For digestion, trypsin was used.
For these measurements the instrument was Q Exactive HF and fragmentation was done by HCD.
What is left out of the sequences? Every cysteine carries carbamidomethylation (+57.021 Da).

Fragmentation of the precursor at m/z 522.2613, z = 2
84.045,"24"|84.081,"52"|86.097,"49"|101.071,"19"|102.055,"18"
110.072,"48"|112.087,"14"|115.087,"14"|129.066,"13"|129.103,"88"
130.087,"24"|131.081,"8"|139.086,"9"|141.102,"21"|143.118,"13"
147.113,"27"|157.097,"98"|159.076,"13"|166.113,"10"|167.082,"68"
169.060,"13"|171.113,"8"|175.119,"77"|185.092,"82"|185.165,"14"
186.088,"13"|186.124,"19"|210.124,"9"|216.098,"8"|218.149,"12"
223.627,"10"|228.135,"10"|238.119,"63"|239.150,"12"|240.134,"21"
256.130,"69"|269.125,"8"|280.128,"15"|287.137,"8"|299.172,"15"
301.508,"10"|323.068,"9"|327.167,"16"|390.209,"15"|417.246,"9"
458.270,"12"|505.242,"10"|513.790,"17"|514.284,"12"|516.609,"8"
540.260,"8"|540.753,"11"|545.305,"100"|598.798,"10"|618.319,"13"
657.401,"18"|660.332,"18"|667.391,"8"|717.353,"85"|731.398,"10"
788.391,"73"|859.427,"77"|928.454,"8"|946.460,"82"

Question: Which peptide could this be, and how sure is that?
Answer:
1. PSAAGDGALER [confident, 99%]

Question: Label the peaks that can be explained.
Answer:
mz,ion
84.05,E-H2O immonium
86.10,L/I immonium
101.07,int(AG-CO)
102.06,E immonium
112.09,R-NH3 immonium
129.07,int(AG)
131.08,int(SA-CO)
157.10,a2
159.08,int(SA)
167.08,b2-H2O
175.12,y1
185.09,b2
228.14,a3
238.12,b3-H2O
256.13,b3
287.14,y2-NH3
299.17,a4
327.17,b4
417.25,y3
545.31,y5
660.33,y6
717.35,y7
788.39,y8
859.43,y9
928.45,y10-H2O
946.46,y10

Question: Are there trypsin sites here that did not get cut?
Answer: No missed sites.